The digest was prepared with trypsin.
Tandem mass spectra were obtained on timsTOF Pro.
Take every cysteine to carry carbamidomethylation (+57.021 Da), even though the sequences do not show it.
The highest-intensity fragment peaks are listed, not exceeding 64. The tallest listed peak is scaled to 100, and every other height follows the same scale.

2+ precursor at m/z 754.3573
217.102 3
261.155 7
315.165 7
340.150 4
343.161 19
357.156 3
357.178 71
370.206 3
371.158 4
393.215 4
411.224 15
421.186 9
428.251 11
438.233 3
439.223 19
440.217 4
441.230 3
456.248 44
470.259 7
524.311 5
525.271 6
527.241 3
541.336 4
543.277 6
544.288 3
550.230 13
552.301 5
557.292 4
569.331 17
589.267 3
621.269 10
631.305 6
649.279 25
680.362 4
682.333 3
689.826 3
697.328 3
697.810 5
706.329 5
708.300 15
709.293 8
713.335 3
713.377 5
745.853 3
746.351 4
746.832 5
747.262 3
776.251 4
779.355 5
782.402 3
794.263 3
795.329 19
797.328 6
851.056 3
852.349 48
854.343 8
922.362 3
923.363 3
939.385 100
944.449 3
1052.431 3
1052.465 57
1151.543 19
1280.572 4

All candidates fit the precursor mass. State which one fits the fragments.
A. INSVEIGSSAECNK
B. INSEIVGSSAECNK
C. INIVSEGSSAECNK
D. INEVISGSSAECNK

D
Count the b and y ions that match: 12 for A, 12 for B, 10 for C and 16 for D.

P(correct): 99%
Interpreted peaks: 261.155 -> y2 | 340.150 -> b3-NH3 | 343.161 -> int NEV | 357.178 -> b3 | 421.186 -> y3 | 428.251 -> a4 | 438.233 -> b4-H2O | 439.223 -> b4-NH3 | 456.248 -> b4 | 541.336 -> a5 | 550.230 -> y4 | 552.301 -> b5-NH3 | 569.331 -> b5 | 621.269 -> y5 | 697.810 -> y13^2+ | 708.300 -> y6 | 713.377 -> b7 | 745.853 -> parent-NH3^2+ | 746.351 -> parent-NH3^2+ isotope | 782.402 -> b8-H2O | 795.329 -> y7 | 852.349 -> y8 | 922.362 -> y9-NH3 | 923.363 -> y9-NH3 isotope | 939.385 -> y9 | 1052.465 -> y10 | 1151.543 -> y11 | 1280.572 -> y12